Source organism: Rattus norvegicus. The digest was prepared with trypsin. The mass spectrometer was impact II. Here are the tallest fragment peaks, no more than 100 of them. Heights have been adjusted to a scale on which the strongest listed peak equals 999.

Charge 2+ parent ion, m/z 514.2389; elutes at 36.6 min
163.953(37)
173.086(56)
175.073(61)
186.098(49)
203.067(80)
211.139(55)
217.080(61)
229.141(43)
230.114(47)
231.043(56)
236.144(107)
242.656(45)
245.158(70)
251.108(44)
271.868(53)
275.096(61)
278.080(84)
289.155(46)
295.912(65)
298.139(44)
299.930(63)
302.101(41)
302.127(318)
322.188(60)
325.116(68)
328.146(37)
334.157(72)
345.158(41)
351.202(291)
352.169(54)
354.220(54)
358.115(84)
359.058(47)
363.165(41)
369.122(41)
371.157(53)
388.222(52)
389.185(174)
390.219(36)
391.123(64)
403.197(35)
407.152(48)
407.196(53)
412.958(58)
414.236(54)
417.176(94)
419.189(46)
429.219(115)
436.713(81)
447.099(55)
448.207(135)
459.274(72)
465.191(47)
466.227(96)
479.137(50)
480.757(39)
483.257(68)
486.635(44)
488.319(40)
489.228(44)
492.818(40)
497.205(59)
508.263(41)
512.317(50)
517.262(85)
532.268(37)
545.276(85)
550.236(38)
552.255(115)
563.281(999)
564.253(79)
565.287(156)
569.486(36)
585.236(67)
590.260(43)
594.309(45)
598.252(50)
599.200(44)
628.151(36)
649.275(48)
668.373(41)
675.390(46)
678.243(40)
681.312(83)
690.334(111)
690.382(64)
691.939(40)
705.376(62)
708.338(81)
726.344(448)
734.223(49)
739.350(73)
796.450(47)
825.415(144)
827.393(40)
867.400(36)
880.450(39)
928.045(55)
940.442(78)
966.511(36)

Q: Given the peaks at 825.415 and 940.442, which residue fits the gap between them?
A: Gap of 115.027 observed, consistent with residue mass 115.027 for aspartate (D).

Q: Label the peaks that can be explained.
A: 351.202 is y3 +GFK; 466.227 is y4 +D; 563.281 is y5 +P; 726.344 is y6 +Y; 825.415 is y7 +V; 940.442 is y8 +D; 203.067 is b2 +SD; 465.191 is b4 +VY; 545.276 is y5-H2O; 708.338 is y6-H2O; 175.073 is a2; 417.176 is internal PDGF

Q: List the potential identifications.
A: SDVYPDGFK
Est. probability: 0.99
Other candidates: none found

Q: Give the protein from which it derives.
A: Propionyl-CoA carboxylase alpha chain, mitochondrial (Pcca, P14882), residues 514 to 522.

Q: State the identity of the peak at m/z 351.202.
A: m/z 351.202 is labelled y3, which refers to the last 3 residues (GFK), charge 1+.

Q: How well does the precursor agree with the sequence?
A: Calculated m/z 514.2402 implies an error of -2.5 ppm.

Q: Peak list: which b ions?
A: b2 and b4.